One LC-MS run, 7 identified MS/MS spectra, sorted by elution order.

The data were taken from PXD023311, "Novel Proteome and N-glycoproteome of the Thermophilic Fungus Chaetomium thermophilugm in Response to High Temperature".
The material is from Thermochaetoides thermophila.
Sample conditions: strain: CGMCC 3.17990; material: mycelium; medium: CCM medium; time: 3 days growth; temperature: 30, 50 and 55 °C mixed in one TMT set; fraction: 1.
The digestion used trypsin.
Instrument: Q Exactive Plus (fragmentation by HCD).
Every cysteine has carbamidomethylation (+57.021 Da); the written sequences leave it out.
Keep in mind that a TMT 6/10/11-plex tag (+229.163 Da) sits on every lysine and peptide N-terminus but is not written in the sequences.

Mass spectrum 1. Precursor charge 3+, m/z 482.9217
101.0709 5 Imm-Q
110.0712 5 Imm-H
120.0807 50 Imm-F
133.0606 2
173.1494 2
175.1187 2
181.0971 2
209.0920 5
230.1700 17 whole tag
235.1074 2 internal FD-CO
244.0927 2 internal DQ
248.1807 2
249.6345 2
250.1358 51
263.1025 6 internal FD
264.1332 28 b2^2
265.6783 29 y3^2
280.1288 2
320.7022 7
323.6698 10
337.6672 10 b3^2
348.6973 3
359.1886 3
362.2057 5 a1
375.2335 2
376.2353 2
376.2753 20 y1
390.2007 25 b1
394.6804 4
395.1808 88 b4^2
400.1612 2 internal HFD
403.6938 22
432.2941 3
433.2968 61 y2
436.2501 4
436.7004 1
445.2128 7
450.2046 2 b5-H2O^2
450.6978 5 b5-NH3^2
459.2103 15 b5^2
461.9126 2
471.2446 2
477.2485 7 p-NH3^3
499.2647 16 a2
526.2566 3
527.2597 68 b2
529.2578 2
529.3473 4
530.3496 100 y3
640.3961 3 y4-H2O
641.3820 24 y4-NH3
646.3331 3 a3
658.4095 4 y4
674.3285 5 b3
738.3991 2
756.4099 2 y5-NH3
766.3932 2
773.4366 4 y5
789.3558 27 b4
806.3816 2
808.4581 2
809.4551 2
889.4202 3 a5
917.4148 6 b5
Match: CHFDQPGK (99%)
Mass error: -4.0 ppm; Intensity explained: 80%; Protein: 60S ribosomal protein L13 (CTHT_0045000, G0S992); Taxon: Chaetomium thermophilum; Precursor neutral mass: 1445.743 Da

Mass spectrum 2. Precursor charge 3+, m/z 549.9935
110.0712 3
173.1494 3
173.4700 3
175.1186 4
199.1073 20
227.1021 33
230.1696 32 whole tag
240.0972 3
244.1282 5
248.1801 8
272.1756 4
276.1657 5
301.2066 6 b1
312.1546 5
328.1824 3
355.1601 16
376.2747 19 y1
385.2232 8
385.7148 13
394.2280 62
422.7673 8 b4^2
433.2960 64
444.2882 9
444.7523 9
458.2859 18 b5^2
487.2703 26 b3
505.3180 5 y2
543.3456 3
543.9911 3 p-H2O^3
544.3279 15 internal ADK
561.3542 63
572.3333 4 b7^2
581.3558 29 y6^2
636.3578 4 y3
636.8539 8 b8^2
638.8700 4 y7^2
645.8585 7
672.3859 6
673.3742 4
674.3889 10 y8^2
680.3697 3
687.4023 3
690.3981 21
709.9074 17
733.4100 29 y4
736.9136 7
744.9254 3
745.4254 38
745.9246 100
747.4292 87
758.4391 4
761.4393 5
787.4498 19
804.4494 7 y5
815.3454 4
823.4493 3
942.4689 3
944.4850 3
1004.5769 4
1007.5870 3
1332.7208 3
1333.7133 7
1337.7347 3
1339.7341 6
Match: AADKAPMEK (99%)
Mass error: -2.9 ppm; Intensity explained: 24%; Protein: Dolichyl-diphosphooligosaccharide--protein glycosyltransferase subunit 4 (CTHT_0005630, G0RY69); Taxon: Chaetomium thermophilum; Precursor neutral mass: 1646.959 Da

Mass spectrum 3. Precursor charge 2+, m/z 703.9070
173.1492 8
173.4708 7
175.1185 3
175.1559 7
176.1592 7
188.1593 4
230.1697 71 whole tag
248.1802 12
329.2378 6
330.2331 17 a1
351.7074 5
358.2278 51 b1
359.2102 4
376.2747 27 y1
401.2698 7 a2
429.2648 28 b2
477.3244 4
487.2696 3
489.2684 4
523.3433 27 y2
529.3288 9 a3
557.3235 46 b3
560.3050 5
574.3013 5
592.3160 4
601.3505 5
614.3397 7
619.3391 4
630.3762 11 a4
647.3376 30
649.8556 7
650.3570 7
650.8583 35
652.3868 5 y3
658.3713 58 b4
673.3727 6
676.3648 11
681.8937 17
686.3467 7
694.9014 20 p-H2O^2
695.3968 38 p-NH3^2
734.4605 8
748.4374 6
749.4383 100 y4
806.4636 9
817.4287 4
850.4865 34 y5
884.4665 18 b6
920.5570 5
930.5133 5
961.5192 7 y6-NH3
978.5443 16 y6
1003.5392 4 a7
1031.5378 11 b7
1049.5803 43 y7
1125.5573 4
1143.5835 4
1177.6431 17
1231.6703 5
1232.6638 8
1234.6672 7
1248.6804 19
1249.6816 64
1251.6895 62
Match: QAQTPEFK (99%)
Mass error: +1.7 ppm; Intensity explained: 59%; Protein: Serine hydroxymethyltransferase (CTHT_0047070, G0S9T2); Taxon: Chaetomium thermophilum; Precursor neutral mass: 1405.799 Da
Probable second peptide in the scan: EQSVSGLTK (2+, m/z 703.92): y2 at 477.3244, b2 at 487.2696, b3 at 574.3013, b4 at 673.3727, y5 at 734.4605, b6 at 817.4287, y7 at 920.5570, b7 at 930.5133

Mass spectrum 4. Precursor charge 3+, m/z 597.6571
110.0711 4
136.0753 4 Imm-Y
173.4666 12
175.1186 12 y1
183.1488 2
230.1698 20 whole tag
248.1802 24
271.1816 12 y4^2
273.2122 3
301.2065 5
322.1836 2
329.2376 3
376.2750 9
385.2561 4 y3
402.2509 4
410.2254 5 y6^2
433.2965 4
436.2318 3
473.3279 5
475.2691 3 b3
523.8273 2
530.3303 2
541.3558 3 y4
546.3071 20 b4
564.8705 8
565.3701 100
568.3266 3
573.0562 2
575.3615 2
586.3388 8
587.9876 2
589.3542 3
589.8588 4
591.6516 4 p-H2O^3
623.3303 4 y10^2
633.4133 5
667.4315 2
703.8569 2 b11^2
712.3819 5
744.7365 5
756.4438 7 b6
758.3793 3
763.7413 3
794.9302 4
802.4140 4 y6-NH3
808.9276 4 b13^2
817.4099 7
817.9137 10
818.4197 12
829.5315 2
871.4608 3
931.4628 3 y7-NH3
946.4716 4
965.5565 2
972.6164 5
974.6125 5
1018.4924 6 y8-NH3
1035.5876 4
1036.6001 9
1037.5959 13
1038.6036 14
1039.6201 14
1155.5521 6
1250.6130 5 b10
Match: SASAPISEYDRPLR (99%)
Mass error: -1.7 ppm; Intensity explained: 26%; Protein: Uncharacterized protein (CTHT_0066990, G0SGN5); Taxon: Chaetomium thermophilum; Precursor neutral mass: 1789.949 Da

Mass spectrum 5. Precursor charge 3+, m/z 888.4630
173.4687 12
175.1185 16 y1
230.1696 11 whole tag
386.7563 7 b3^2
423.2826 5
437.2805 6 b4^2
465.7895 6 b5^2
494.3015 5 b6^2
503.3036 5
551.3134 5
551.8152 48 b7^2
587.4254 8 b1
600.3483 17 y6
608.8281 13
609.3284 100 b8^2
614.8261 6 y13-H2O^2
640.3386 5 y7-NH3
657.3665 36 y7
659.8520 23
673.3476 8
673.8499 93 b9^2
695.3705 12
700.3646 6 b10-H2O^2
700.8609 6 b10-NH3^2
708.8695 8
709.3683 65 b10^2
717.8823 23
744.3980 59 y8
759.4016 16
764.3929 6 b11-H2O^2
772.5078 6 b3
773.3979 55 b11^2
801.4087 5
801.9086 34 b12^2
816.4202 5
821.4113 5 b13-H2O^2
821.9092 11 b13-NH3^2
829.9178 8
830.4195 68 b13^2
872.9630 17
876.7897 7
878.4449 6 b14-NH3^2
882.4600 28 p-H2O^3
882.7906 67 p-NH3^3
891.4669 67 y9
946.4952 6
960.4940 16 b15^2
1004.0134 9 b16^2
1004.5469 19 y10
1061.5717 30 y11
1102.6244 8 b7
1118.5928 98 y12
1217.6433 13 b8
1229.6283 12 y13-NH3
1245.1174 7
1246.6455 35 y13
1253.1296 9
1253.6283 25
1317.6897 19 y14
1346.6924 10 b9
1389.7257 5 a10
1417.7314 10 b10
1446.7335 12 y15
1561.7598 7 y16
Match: KANTGGDDEAQGGLFSGPGGTLR (99%)
Mass error: -1.7 ppm; Intensity explained: 84%; Protein: Actin cytoskeleton-regulatory complex protein SLA1 (CTHT_0003190, G0RZJ6); Taxon: Chaetomium thermophilum; Precursor neutral mass: 2662.367 Da

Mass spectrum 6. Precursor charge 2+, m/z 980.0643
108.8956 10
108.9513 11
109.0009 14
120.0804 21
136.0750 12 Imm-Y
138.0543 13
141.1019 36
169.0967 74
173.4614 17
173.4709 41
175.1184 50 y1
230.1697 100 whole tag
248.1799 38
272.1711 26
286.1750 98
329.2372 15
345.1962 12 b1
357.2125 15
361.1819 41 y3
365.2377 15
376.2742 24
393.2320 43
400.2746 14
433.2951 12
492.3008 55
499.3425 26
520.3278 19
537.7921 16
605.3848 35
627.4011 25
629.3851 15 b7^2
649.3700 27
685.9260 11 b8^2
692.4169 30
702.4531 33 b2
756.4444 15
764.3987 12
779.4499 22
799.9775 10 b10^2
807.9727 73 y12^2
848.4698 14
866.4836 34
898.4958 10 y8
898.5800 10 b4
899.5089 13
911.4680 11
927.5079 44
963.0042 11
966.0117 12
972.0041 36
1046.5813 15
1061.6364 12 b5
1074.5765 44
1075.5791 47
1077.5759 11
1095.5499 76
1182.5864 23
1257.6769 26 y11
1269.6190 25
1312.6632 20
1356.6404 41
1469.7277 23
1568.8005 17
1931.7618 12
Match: DKPVYPVILDADR (99%)
Mass error: -5.2 ppm; Intensity explained: 24%; Protein: phenylalanine--tRNA ligase (CTHT_0024970, G0S5P2); Taxon: Chaetomium thermophilum; Precursor neutral mass: 1958.114 Da

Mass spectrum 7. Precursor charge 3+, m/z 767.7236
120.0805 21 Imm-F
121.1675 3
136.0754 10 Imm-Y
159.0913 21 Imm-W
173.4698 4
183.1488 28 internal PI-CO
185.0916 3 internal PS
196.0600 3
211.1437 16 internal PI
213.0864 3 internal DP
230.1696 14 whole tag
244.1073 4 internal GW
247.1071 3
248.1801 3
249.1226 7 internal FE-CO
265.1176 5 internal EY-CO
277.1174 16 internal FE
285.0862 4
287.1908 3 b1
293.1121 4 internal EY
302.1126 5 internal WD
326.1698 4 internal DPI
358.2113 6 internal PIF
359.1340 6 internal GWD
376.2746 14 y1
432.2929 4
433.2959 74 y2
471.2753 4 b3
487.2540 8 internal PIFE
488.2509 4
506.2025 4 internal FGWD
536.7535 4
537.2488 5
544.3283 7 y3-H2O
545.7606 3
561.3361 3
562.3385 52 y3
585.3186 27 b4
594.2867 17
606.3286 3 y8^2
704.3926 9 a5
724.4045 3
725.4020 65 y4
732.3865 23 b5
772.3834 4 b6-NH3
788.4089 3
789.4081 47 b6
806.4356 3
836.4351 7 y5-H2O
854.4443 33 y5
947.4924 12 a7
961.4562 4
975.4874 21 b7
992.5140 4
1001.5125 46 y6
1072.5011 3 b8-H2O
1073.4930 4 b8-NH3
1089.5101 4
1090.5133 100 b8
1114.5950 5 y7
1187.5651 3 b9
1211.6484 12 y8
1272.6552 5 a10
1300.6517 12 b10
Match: GPSNFGWDPIFEYEGK (99%)
Mass error: -1.3 ppm; Intensity explained: 91%; Protein: Inosine triphosphate pyrophosphatase (CTHT_0028050, G0S7G4); Taxon: Chaetomium thermophilum; Precursor neutral mass: 2300.149 Da